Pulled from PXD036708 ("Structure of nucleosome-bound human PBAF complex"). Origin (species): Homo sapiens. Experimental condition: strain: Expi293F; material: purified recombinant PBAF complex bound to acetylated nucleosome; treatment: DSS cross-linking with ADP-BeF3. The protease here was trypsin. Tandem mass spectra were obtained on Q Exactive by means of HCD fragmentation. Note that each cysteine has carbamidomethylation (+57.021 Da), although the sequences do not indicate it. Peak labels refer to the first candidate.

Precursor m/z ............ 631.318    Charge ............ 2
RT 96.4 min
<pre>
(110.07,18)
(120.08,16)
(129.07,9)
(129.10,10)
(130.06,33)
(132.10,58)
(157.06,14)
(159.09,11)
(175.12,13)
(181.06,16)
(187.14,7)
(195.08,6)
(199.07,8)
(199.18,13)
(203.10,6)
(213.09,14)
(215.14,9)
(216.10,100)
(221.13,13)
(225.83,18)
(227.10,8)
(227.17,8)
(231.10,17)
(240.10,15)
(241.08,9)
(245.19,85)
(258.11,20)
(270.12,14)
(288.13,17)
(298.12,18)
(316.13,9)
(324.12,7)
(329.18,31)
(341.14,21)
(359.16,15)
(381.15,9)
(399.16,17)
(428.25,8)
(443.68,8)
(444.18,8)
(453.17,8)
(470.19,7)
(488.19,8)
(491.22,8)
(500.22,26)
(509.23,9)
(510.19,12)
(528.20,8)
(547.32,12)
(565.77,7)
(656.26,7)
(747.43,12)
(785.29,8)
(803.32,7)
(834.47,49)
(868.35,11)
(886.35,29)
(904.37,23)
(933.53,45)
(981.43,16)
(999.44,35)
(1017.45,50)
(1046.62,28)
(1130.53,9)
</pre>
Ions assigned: {"132.10": "y1+", "159.09": "immonium W", "227.17": "y2-H2O+", "245.19": "y2+", "288.13": "a2+", "298.12": "b2-H2O+", "316.13": "b2+", "341.14": "internal-TEQ-H2O", "359.16": "internal-TEQ", "399.16": "b3-H2O+", "528.20": "b4-H2O+", "656.26": "b5-H2O+", "803.32": "b6+", "886.35": "b7-H2O+", "904.37": "b7+", "999.44": "b8-H2O+", "1017.45": "b8+", "1130.53": "b9+"}
Shortlist:
- EWTEQETLLL 99%
Mods: none
Theoretical neutral mass: 1260.6238 Da
Explained intensity: 36%
Order not shown by the fragments: E1-W2, T3-E6